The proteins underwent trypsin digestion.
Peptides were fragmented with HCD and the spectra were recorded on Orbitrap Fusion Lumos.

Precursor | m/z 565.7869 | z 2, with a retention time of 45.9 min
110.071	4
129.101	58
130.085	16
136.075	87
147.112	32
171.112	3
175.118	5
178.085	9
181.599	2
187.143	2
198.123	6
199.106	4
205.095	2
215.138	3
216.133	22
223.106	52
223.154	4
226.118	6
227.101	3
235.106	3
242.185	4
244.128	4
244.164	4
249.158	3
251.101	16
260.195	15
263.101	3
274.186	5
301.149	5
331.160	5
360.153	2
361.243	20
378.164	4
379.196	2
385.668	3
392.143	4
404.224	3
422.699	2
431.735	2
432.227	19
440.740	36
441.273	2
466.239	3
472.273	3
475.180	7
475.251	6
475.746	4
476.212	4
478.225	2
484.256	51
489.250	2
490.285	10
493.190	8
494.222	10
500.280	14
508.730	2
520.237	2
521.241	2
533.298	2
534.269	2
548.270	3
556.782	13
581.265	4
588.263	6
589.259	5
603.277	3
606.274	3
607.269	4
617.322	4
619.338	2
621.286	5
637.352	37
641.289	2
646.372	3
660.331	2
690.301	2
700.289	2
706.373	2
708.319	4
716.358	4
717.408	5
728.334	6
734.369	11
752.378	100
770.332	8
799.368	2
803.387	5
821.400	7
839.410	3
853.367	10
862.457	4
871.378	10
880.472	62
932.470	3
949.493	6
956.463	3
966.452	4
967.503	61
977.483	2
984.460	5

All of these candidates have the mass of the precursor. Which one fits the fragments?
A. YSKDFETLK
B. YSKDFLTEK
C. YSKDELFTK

It's A: YSKDFETLK. Matched b and y ion counts: 18 for A, 13 for B and 11 for C.

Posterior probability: 99%
Peaks accounted for: 129.101 is y1-18 | 130.085 is y1-17 | 136.075 is immonium Y | 147.112 is y1 | 187.143 is int TL-28 | 198.123 is int SK-18 | 215.138 is int TL | 216.133 is int SK | 223.106 is a2 | 235.106 is int DF-28 | 242.185 is y2-18 | 244.128 is int KD | 251.101 is b2 | 260.195 is y2 | 263.101 is int DF | 331.160 is int SKD | 360.153 is int FET-18 | 361.243 is y3 | 378.164 is int FET | 379.196 is b3 | 385.668 is b6(2+) | 392.143 is int DFE | 431.735 is y7-18(2+) | 432.227 is y7-17(2+) | 440.740 is y7(2+) | 472.273 is y4-18 | 475.251 is y8-18(2+) | 475.746 is y8-17(2+) | 476.212 is b4-18 | 478.225 is int SKDF | 484.256 is y8(2+) | 490.285 is y4 | 493.190 is int DFET | 494.222 is b4 | 520.237 is int KDFE | 556.782 is precursor-18(2+) | 619.338 is y5-18 | 637.352 is y5 | 641.289 is b5 | 734.369 is y6-18 | 752.378 is y6 | 770.332 is b6 | 853.367 is b7-18 | 862.457 is y7-18 | 871.378 is b7 | 880.472 is y7 | 949.493 is y8-18 | 956.463 is a8 | 966.452 is b8-18 | 967.503 is y8 | 984.460 is b8